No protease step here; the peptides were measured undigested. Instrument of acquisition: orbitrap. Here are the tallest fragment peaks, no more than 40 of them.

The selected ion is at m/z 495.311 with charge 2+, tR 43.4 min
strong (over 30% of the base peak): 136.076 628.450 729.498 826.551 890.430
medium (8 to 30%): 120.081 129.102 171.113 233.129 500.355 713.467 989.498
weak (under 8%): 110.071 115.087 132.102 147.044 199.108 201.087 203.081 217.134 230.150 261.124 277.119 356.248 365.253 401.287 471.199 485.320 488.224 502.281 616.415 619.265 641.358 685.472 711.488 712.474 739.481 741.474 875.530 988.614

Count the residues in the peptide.
A total of 8 residues.

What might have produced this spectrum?
YPTKVRLI [99%]

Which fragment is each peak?
132.102 [y1] | 401.287 [y3] | 500.355 [y4] | 628.450 [y5] | 729.498 [y6] | 365.253 [y6++] | 826.551 [y7] | 261.124 [b2] | 711.488 [y6-H2O] | 712.474 [y6-NH3] | 356.248 [y6-H2O++] | 233.129 [a2] | 171.113 [int PT-CO] | 199.108 [int PT] | 230.150 [int TK] | 485.320 [int TKVR] | 136.076 [immonium Y]